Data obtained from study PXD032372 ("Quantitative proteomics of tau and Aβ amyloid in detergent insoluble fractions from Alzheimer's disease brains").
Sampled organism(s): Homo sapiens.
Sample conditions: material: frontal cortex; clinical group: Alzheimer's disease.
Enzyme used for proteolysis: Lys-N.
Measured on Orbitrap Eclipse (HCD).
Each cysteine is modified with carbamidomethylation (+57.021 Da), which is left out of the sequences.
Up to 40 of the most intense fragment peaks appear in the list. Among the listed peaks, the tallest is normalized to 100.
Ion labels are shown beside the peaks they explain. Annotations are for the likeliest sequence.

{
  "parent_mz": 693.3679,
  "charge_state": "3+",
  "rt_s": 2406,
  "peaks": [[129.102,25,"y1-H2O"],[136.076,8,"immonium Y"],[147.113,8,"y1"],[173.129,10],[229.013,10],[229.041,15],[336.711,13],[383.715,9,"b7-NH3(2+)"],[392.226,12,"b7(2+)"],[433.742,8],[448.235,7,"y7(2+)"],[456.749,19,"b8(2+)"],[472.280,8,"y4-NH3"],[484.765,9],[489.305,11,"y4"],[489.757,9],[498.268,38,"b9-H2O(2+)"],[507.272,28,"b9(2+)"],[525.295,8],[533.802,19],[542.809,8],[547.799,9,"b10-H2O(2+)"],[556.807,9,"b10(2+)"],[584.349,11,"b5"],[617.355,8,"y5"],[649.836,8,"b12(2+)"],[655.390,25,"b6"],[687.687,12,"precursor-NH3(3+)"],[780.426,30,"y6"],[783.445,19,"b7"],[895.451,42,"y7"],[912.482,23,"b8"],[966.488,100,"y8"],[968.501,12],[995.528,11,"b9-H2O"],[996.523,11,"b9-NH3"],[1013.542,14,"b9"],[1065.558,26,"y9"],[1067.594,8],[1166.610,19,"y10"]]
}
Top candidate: KRVEAAQETVADYQQTIK, 0.99
Monoisotopic mass: 2077.0804 Da
Precursor error: +0.7 ppm
Explained intensity: 81%
Cleavages seen: 11 of 17
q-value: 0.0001
From protein: Dynactin subunit 1 (DCTN1, Q14203)
Location: 501-518
Order not fixed by the main ion series: K1-A5, Q15-I17